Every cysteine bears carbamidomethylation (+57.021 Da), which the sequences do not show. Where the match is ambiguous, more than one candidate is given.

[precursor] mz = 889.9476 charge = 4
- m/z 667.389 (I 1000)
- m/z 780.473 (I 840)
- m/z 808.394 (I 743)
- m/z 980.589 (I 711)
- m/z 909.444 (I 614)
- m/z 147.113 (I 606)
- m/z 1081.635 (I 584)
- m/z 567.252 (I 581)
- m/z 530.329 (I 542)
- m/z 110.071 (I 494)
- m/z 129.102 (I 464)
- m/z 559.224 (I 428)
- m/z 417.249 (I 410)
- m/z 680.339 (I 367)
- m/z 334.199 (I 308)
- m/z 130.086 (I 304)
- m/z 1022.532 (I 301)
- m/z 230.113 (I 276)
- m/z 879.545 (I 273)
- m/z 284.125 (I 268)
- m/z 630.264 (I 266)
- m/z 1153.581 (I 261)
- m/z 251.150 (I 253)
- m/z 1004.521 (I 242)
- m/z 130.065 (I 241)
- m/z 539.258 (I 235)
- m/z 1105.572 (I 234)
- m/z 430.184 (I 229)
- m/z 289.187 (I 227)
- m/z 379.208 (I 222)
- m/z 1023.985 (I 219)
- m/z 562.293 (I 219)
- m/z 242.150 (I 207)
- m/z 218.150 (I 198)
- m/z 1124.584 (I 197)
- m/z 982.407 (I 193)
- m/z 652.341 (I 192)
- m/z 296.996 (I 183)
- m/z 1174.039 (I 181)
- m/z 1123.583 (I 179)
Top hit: DSVQHLQTLTQSGADQHEAWNQTTVIHLQAAK at M+1
Confidence: 0.90
Mods: none | Explained intensity: 86% | Cleavages seen: 18 of 31 | Protein match: Peroxisomal acyl-coenzyme A oxidase 2 (ACOX2, Q99424) | Protein positions: 513-544 | Observed mass: 3555.761 Da (M+1 peak) | Order not fixed by the main ion series: D1-H5, Q11-A19, W20-N21
What each peak is: {"667.389": "y6+", "780.473": "y7+", "808.394": "b7+", "980.589": "y9+", "909.444": "b8+", "147.113": "y1+", "1081.635": "y10+", "567.252": "b5+", "530.329": "y5+", "110.071": "imm(H)", "129.102": "y1-H2O+", "417.249": "y4+", "680.339": "b6+", "334.199": "y6++", "130.086": "y1-NH3+", "1022.532": "b9+", "230.113": "internal QT", "879.545": "y8+", "251.150": "internal HL", "1004.521": "b9-H2O+", "539.258": "a5+", "1105.572": "b10-H2O+", "289.187": "y3+", "379.208": "internal QHL", "1023.985": "b19++", "562.293": "b10++", "242.150": "internal LQ", "218.150": "y2+", "1124.584": "b10+ 13C", "652.341": "a6+", "1174.039": "b21++", "1123.583": "b10+"}

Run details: Sample from Homo sapiens. Sample conditions: clinical group: histologically normal; time: adult; material: liver; extract: SDS-PAGE gel protein fractionation; method: gel fractionation, LTQ Orbitrap Elite; fraction: 08. Proteins were subjected to digestion with trypsin. Fragmentation used: HCD.